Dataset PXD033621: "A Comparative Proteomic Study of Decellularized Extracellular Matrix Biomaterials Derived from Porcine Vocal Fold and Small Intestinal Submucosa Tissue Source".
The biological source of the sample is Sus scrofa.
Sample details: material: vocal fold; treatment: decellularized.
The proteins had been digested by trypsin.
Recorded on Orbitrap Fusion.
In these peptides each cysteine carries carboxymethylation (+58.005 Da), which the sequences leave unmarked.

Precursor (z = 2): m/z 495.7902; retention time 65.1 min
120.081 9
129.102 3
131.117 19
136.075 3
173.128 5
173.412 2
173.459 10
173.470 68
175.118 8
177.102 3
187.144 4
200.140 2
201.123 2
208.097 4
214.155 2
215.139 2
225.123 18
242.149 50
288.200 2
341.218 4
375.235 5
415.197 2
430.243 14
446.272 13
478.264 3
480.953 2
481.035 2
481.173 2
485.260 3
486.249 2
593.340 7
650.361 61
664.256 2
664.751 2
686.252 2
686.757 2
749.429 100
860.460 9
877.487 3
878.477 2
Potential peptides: {"LQVGFASIR": 0.99}
Elemental formula: C45H75N13O12 | Calculated mass: 989.5658 Da | Mass error: +0.0 ppm | Intensity explained: 68% | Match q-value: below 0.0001 | Residues whose order the peaks leave open: none
Annotated peaks:
y7 749.429
y6 650.361
b2 242.149
b2-NH3 225.123
y8-H2O 2+ 430.243
y4 446.272
y8-NH3 860.460
imm(F) 120.081
y1 175.118
y5 593.340
int. SI-CO 173.128
y3 375.235
b3 341.218
y8 877.487
a2 214.155
y2 288.200
int. SI 201.123